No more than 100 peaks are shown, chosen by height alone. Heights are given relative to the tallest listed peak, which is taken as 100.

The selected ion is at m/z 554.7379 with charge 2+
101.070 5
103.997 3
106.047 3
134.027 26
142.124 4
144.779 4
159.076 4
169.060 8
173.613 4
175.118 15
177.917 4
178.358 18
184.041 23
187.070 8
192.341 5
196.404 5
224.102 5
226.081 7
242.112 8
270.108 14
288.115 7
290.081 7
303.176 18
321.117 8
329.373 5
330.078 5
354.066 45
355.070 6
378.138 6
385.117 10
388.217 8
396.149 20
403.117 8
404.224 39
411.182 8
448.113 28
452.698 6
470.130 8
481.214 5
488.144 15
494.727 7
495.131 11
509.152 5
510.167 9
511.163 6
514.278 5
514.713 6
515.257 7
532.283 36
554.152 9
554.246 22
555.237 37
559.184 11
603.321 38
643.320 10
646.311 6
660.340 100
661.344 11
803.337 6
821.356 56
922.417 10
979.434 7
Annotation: none made
Proposed peptide: not identified
Observed mass: 1107.461 Da

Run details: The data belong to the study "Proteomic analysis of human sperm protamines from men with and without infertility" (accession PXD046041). The sample was sourced from Homo sapiens. Recorded for this sample: material: sperm; extract: acid-extracted protamines, gel bands of protamine 1 and 2. Protease for the digest: trypsin. The mass spectrometer was Orbitrap Fusion Lumos.